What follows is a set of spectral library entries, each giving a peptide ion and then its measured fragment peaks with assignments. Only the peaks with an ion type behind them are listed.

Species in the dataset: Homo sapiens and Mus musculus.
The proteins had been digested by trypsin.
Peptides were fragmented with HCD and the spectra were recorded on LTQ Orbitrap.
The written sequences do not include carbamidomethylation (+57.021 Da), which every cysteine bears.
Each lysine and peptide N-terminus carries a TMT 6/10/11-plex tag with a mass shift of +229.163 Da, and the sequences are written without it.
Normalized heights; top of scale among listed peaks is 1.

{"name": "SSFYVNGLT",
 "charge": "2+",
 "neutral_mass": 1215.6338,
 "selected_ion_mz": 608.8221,
 "msms": [[984.497, 0.20, "b7"], [966.487, 0.04, "b7-H2O"], [956.502, 0.03, "a7"], [927.475, 0.19, "b6"], [899.480, 0.04, "a6"], [813.433, 0.33, "b5"], [785.438, 0.08, "a5"], [714.365, 1.00, "b4"], [686.370, 0.27, "a4"], [551.302, 0.70, "b3"], [533.292, 0.05, "b3-H2O"], [523.307, 0.15, "a3"], [404.234, 0.14, "b2"], [376.239, 0.03, "a2"], [317.202, 0.06, "b1"], [285.155, 0.03, "NGL internal"], [272.160, 0.06, "y3-H2O"], [271.140, 0.04, "VNG internal"], [230.170, 0.17, "tag ion"], [215.139, 0.05, "y2-H2O"], [214.118, 0.05, "VN internal"], [172.071, 0.09, "NG internal"], [144.077, 0.04, "NG-CO internal"], [136.075, 0.22, "immonium Y"], [120.081, 0.08, "immonium F"], [120.065, 0.04, "y1"]]}
Certainty: 99%

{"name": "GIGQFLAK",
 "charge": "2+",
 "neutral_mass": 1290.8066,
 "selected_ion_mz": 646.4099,
 "msms": [[1005.629, 0.12, "y7"], [916.544, 0.27, "b7"], [892.544, 0.41, "y6"], [845.507, 0.47, "b6"], [817.512, 0.15, "a6"], [732.423, 0.57, "b5"], [707.464, 0.30, "y4"], [704.428, 0.29, "a5"], [637.897, 0.11, "parent-NH3^2"], [585.355, 0.56, "b4"], [560.396, 0.32, "y3"], [557.360, 0.20, "a4"], [457.297, 0.21, "b3"], [447.313, 0.45, "y2"], [400.276, 0.24, "b2"], [376.275, 0.58, "y1"], [372.281, 0.33, "a2"], [287.191, 0.37, "b1"], [259.196, 0.09, "a1"], [230.169, 1.00, "tag ion"], [120.080, 0.14, "immonium F"]]}
Certainty: 99%